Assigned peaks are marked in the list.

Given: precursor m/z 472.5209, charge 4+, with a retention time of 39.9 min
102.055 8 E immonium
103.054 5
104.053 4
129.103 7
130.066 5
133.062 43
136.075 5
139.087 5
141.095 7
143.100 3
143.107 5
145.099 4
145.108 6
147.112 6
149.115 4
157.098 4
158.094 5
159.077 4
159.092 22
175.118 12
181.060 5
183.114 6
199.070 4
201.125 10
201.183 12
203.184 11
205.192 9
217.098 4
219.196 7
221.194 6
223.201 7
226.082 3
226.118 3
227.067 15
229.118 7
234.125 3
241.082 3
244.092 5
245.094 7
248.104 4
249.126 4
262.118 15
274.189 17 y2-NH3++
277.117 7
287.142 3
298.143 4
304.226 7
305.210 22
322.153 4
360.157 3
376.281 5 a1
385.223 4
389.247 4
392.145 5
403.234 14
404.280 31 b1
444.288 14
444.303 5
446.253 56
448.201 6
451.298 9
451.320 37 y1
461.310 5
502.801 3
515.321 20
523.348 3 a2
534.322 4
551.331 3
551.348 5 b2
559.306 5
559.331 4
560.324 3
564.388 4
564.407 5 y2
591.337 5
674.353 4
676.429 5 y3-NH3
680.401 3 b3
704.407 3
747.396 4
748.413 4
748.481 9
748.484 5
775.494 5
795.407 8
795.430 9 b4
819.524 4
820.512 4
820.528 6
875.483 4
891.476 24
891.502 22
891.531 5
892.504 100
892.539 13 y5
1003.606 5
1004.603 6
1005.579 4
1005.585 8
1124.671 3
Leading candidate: (itraq8)-VFEDLSAQELK(itraq8) (prob. 0.90)
Molecular formula: C71[13C]14H139N19[15N]2O26
Calculated monoisotopic mass: 1886.0611 Da
Share of listed intensity explained: 16%
Bonds covered: 7 of 10
Protein match: Amine oxidase (AOC1, A0ABI7XRB1)
Taxon: Felis catus
Neutral mass: 1886.054 Da
Stretches of unproven order: L5-S6, A7-E9

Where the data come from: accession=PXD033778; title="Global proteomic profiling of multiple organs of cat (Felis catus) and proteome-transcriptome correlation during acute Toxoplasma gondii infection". The sample originates from Felis catus. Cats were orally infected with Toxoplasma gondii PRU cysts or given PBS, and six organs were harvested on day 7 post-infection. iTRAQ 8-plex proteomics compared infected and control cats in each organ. Sample conditions: time: 7 days post-infection. Cleaved with trypsin. MS/MS acquired on TripleTOF 5600.